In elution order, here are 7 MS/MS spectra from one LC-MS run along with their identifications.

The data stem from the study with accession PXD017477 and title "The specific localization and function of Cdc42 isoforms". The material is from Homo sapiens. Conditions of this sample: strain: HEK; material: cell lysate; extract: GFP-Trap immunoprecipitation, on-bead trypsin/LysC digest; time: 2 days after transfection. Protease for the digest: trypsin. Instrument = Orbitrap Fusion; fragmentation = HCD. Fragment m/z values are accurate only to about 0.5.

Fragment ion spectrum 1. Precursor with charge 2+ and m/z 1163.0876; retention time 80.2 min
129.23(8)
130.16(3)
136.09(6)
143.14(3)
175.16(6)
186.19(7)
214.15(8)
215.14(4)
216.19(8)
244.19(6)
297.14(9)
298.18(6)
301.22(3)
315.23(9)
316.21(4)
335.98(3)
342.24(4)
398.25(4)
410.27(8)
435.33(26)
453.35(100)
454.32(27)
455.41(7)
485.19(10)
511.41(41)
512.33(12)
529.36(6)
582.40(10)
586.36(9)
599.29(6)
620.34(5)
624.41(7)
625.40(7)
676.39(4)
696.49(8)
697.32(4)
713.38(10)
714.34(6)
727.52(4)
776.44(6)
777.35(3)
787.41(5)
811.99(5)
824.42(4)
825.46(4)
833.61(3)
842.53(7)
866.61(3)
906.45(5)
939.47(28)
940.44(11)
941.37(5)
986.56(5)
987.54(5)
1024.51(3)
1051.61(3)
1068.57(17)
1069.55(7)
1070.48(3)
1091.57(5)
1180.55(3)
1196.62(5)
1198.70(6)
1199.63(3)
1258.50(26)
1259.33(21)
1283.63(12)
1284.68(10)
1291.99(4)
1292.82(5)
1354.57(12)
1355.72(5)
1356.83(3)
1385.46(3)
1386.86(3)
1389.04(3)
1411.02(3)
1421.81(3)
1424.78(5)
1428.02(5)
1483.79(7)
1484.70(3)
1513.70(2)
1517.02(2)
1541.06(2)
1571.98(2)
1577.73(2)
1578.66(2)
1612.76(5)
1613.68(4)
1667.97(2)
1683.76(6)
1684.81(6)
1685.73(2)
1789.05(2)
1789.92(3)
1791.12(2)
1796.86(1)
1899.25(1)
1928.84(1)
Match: NVTLTLAEEASQEPEMAPLGPK
Match confidence: confident
Precursor mass error: +1.6 ppm
Share of listed intensity explained: 34%
Residues the ladder does not order: N1-V2, L4-T5, A7-E9, P14-M16, P18-L19, P21-K22
Interpreted peaks: 511.41 (y5), 939.47 (y9), 1068.57 (y10), 1283.63 (y12), 1354.57 (y13), 940.44 (y9 iso1), 713.38 (y7 or b7), 1284.68 (y12 iso1), 582.40 (y6), 297.14 (b3-H2O), 315.23 (b3), 129.23 (y1-H2O), 214.15 (b2), 410.27 (b4-H2O), 624.41 (b6-H2O), 186.19 (a2), 1069.55 (y10 iso1), 1683.76 (y16), 529.36 (b5), 244.19 (y2), 1684.81 (y16 iso1), 1355.72 (y13 iso1), 1196.62 (y11), 301.22 (y3), 1024.51 (b10-H2O), 1051.61 (y10-NH3)

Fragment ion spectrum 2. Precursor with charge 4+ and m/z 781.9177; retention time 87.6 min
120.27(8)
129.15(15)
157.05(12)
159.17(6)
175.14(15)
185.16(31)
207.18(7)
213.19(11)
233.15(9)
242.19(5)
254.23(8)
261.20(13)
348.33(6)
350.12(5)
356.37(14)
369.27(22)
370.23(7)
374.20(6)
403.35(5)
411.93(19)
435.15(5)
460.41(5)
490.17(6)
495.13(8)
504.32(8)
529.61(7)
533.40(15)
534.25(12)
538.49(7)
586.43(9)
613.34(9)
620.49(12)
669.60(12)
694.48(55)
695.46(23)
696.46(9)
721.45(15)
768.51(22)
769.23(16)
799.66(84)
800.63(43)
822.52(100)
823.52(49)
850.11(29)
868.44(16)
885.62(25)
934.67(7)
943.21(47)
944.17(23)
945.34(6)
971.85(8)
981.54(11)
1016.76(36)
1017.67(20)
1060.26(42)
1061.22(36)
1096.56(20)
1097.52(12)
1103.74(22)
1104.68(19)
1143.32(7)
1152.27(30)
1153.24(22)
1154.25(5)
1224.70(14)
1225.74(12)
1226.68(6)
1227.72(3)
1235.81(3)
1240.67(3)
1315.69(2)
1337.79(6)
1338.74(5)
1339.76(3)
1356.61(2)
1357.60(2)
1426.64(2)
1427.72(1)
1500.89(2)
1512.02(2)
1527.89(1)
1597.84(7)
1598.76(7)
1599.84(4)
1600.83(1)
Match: VIRPLDQPSSFDATPYIKDLFTCTIKR
Match confidence: probable
Interpreted peaks: 822.52 (b7), 799.66 (y13++), 694.48 (b6), 823.52 (b7 iso1), 943.21 (y16++), 1060.26 (y18++), 1016.76 (y17++), 185.16 (a2), 1152.27 (y20++), 850.11 (y14++), 885.62 (y15++ or b16-H2O++), 695.46 (b6 iso1), 768.51 (y20+++), 1103.74 (y19++), 369.27 (b3), 1096.56 (y9), 411.93 (b7++), 868.44 (y7), 533.40 (y13+++), 721.45 (y6), 175.14 (y1), 1224.70 (y10), 157.05 (y1-H2O), 1225.74 (y10 iso1), 620.49 (y5), 1097.52 (y9 iso1), 669.60 (y11++ or b12-H2O++), 981.54 (y8), 213.19 (b2), 971.85 (y25+++), 120.27 (Imm-F), 1597.84 (y13), 1598.76 (y13 iso1), 370.23 (b3 iso1), 1143.32 (y20-H2O++), 1337.79 (y11), 460.41 (b8++), 1240.67 (b11), 1426.64 (b13), 1500.89 (y12), 1427.72 (b13 iso1), 1527.89 (b14)

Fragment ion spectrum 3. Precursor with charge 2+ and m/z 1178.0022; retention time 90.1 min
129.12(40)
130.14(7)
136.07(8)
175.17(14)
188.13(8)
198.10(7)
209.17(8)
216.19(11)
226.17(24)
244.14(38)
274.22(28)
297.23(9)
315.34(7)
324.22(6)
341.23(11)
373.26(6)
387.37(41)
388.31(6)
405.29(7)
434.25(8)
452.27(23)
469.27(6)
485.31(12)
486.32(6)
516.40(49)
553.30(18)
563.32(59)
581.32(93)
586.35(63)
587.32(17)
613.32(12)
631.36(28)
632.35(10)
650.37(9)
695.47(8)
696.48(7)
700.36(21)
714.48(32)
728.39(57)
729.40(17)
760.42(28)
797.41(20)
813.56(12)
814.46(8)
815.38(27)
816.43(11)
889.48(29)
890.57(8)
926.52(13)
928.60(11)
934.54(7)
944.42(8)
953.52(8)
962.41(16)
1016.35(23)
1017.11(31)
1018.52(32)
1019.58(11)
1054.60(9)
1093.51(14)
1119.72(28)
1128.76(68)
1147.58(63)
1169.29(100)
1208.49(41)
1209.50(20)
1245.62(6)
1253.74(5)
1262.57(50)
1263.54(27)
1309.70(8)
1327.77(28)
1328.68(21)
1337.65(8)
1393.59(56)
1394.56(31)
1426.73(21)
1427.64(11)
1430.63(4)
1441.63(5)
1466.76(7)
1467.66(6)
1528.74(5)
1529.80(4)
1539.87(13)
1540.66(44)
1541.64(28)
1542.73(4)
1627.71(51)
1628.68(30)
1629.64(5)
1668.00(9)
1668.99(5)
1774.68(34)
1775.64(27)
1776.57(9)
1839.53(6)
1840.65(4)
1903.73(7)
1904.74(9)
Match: (-17.03)-QPDKEFSFMDEEEEDEIRV
Match confidence: confident
Precursor mass error: +0.1 ppm
Share of listed intensity explained: 66%
Residues the ladder does not order: Q1-P2
Interpreted peaks: 1169.29 (precursor-H2O++), 581.32 (b5), 1147.58 (y9), 563.32 (b5-H2O), 728.39 (b6), 1393.59 (y11), 1627.71 (y13), 1262.57 (y10), 516.40 (y4), 1540.66 (y12), 387.37 (y3), 1208.49 (b10), 1774.68 (y14), 1018.52 (y8), 1394.56 (y11 iso1), 1628.68 (y13 iso1), 889.48 (y7), 631.36 (y5), 760.42 (y6), 274.22 (y2), 1541.64 (y12 iso1), 1119.72 (b18++), 1263.54 (y10 iso1), 1775.64 (y14 iso1), 815.38 (b7), 452.27 (b4), 700.36 (a6), 797.41 (b7-H2O), 1209.50 (b10 iso1), 553.30 (a5), 729.40 (b6 iso1), 962.41 (b8), 1093.51 (b9), 613.32 (y5-H2O), 1019.58 (y8 iso1), 816.43 (b7 iso1), 632.35 (y5 iso1), 1904.74 (y15 iso1), 209.17 (b2), 1337.65 (b11), 944.42 (b8-H2O), 434.25 (b4-H2O), 890.57 (y7 iso1), 1466.76 (b12), 934.54 (a8), 1903.73 (y15), 1467.66 (b12 iso1), 388.31 (y3 iso1), 324.22 (b3), 1245.62 (y10-NH3)

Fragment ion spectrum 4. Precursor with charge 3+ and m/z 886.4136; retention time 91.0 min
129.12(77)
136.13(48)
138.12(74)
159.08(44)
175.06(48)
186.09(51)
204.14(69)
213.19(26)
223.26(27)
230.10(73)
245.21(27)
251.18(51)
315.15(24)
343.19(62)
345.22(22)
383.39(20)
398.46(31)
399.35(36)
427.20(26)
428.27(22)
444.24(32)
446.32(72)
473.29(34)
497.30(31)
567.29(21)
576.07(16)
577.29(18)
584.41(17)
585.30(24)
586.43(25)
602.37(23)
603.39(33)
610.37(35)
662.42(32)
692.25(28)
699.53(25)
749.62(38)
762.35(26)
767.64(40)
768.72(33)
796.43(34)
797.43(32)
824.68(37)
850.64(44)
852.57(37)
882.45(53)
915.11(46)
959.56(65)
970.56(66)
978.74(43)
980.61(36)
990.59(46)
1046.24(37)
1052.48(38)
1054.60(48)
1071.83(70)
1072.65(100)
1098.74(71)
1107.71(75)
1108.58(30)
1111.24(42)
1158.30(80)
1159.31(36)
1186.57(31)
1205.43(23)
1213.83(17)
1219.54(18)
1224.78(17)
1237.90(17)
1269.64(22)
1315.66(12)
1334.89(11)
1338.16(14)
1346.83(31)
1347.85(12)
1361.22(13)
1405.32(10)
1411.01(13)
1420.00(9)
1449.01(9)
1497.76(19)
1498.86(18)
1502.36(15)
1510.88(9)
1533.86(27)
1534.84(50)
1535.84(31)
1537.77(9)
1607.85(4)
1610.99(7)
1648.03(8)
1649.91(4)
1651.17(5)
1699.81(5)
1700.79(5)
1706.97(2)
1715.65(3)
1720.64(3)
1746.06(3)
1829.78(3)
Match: NDITAWQECVNNSMAQLEHQAVR
Match confidence: probable
Interpreted peaks: 1158.30 (y20++), 1107.71 (y19++), 230.10 (b2), 1071.83 (y18++), 343.19 (b3), 175.06 (y1), 915.11 (y16++), 159.08 (Imm-W), 850.64 (y15++), 978.74 (y17++), 749.62 (y13++), 852.57 (y7), 980.61 (y8), 610.37 (y5), 473.29 (y4), 444.24 (b4), 692.25 (y12++), 427.20 (b4-NH3 or y7++), 213.19 (b2-NH3), 315.15 (a3), 1269.64 (y11), 345.22 (y3), 1497.76 (y13), 1498.86 (y13 iso1), 1700.79 (y15 iso1), 1699.81 (y15)

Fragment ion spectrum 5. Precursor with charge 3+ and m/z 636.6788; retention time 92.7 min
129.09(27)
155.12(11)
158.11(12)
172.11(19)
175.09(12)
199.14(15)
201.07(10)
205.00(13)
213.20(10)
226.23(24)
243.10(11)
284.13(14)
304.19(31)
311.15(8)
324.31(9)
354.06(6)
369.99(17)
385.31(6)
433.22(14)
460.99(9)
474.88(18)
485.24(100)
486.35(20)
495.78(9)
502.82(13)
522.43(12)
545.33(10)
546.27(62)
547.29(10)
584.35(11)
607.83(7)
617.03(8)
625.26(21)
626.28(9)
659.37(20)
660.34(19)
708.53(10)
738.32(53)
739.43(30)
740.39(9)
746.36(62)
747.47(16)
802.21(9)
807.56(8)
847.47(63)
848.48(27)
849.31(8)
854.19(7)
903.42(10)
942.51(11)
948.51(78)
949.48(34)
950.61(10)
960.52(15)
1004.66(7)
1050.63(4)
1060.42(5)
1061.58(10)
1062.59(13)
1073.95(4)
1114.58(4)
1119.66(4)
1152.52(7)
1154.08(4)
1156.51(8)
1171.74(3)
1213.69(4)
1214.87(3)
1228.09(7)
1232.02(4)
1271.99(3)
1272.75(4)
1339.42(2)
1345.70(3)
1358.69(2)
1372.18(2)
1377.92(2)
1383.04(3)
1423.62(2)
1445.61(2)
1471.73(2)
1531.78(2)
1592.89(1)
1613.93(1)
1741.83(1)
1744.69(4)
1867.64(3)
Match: IAAEHCIPLLTSLLEER
Match confidence: probable
Interpreted peaks: 948.51 (b9), 847.47 (y7), 546.27 (y4), 746.36 (y6), 738.32 (b7), 949.48 (b9 iso1), 304.19 (y2), 739.43 (b7 iso1), 848.48 (y7 iso1), 625.26 (b6), 659.37 (y5), 474.88 (b9++), 369.99 (b7++), 747.47 (y6 iso1), 960.52 (y8), 433.22 (y3), 175.09 (y1), 522.43 (b10-H2O++ or b5), 158.11 (y1-NH3), 942.51 (y8-H2O), 1061.58 (b10), 547.29 (y4 iso1), 626.28 (b6 iso1), 385.31 (b4)

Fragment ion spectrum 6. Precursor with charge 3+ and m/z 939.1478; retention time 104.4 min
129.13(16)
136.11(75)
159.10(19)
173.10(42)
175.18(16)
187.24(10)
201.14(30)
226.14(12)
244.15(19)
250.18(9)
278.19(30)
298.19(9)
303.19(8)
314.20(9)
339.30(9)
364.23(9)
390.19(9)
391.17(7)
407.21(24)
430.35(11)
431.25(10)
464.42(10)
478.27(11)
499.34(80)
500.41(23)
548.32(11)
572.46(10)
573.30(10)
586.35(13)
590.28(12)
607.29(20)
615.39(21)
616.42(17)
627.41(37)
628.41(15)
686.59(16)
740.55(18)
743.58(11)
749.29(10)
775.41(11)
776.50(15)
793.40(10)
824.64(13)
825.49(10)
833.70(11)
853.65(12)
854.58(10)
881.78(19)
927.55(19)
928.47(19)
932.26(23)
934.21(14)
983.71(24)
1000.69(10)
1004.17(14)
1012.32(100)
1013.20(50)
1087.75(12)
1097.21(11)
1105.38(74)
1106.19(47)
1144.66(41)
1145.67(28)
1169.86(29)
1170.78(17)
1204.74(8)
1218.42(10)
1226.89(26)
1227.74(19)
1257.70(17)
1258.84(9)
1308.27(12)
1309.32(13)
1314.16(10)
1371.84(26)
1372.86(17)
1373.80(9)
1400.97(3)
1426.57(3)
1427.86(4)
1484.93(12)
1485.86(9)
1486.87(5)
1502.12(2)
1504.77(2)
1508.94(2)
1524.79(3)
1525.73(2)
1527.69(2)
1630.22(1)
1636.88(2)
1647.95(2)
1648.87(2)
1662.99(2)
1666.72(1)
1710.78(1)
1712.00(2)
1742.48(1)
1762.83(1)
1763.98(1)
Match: SLYNEWGCTNYINLGSFLIKPVQR
Match confidence: probable
Interpreted peaks: 1012.32 (y18++), 499.34 (y4), 136.11 (Imm-Y), 1105.38 (y19++), 173.10 (a2), 1144.66 (y10), 627.41 (y5), 201.14 (b2), 1169.86 (y20++), 1145.67 (y10 iso1), 1371.84 (y12), 1226.89 (y21++), 983.71 (y17++), 500.41 (y4 iso1), 932.26 (y16++), 607.29 (b5), 881.78 (y15++), 159.10 (Imm-W), 740.55 (y6), 1372.86 (y12 iso1), 1257.70 (y11), 175.18 (y1), 686.59 (y12++), 628.41 (y5 iso1), 824.64 (y14++), 590.28 (b5-NH3), 1087.75 (y9), 1484.93 (y13), 1308.27 (y22++), 853.65 (y7), 775.41 (b6-H2O), 478.27 (b4), 793.40 (b6), 1000.69 (y8), 314.20 (y5++), 250.18 (y4++), 1258.84 (y11 iso1), 364.23 (b3), 1485.86 (y13 iso1), 303.19 (y2), 1426.57 (b12-H2O), 1647.95 (y14), 1648.87 (y14 iso1)

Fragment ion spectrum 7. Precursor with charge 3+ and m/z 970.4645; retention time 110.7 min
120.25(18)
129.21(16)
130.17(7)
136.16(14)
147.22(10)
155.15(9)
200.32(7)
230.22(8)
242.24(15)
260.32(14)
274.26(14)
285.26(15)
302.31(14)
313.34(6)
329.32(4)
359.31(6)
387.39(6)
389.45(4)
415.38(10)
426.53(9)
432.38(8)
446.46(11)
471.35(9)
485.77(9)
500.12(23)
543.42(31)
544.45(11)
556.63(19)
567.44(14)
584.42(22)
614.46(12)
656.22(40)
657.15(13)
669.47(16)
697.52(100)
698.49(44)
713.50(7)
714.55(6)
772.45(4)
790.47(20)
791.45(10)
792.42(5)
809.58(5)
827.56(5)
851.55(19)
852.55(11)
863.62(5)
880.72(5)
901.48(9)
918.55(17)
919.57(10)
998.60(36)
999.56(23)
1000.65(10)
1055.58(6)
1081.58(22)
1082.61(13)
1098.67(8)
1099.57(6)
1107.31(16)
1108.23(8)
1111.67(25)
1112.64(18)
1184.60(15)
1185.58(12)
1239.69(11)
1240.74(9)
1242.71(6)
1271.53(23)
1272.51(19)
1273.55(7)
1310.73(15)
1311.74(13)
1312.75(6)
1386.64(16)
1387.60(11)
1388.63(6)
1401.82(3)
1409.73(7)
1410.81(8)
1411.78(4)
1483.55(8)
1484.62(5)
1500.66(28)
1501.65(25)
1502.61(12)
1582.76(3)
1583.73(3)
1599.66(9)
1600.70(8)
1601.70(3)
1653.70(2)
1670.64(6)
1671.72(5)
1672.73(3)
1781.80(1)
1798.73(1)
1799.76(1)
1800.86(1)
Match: HFADLLPGFLQAVNDSCYQNDDSVLK
Match confidence: probable
Interpreted peaks: 697.52 (b6), 698.49 (b6 iso1), 656.22 (b12++), 998.60 (b9), 543.42 (y5-H2O), 1500.66 (y13), 1501.65 (y13 iso1), 1111.67 (b10), 1271.53 (y11), 999.56 (b9 iso1), 500.12 (b9++), 584.42 (b5), 1081.58 (y9), 790.47 (y7), 556.63 (b10++), 1272.51 (y11 iso1), 851.55 (b8), 120.25 (Imm-F), 1112.64 (b10 iso1), 918.55 (y8), 669.47 (a6), 1107.31 (y20++), 129.21 (y1-H2O), 1386.64 (y12), 1310.73 (b12), 285.26 (b2), 242.24 (y2-H2O), 1184.60 (y10), 260.32 (y2), 136.16 (Imm-Y), 1082.61 (y9 iso1), 1311.74 (b12 iso1), 1185.58 (y10 iso1), 852.55 (b8 iso1), 446.46 (y4), 1239.69 (b11), 1387.60 (y12 iso1), 544.45 (y5-H2O iso1), 147.22 (y1), 791.45 (y7 iso1), 919.57 (y8 iso1), 1240.74 (b11 iso1), 1599.66 (y14), 471.35 (b4), 901.48 (y8-NH3), 426.53 (b8++), 1600.70 (y14 iso1), 1409.73 (b13), 359.31 (y3), 863.62 (b16++), 772.45 (y7-H2O), 1583.73 (y14-NH3 iso1), 1582.76 (y14-NH3), 1653.70 (y15-NH3), 1798.73 (y16), 1799.76 (y16 iso1)